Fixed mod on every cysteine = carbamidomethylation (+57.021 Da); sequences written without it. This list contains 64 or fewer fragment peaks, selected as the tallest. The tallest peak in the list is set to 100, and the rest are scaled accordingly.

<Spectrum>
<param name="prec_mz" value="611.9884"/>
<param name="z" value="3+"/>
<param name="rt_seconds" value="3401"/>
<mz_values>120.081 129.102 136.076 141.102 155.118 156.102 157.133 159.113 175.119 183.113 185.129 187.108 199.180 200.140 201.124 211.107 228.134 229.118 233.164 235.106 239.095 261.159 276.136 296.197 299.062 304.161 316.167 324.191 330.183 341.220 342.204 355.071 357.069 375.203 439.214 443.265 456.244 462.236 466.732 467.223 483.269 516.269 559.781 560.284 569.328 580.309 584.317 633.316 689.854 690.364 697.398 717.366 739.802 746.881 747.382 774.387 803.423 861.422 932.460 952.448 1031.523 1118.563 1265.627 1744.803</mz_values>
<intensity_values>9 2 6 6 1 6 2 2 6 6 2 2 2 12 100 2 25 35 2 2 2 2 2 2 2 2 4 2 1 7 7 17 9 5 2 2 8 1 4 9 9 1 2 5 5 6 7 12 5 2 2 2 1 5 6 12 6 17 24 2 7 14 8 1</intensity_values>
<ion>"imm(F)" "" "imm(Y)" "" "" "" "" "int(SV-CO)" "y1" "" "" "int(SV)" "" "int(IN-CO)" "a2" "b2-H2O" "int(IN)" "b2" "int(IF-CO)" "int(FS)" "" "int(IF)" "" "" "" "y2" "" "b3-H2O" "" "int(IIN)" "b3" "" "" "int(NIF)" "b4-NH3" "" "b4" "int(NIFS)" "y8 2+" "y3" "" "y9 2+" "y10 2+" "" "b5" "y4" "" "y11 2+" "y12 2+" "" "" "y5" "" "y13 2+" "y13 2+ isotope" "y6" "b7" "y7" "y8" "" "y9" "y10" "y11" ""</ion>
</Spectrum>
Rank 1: DIINIFSVASGHLYER, 99%
Mods: none; Formula: C83H128N22O25; Theoretical neutral mass: 1832.9421 Da; Explained intensity: 80%; Bond coverage: 14 of 15; Organism: Homo sapiens; Order not fixed by the main ion series: D1-I2

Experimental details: Species sampled: Homo sapiens. Fragmentation by HCD.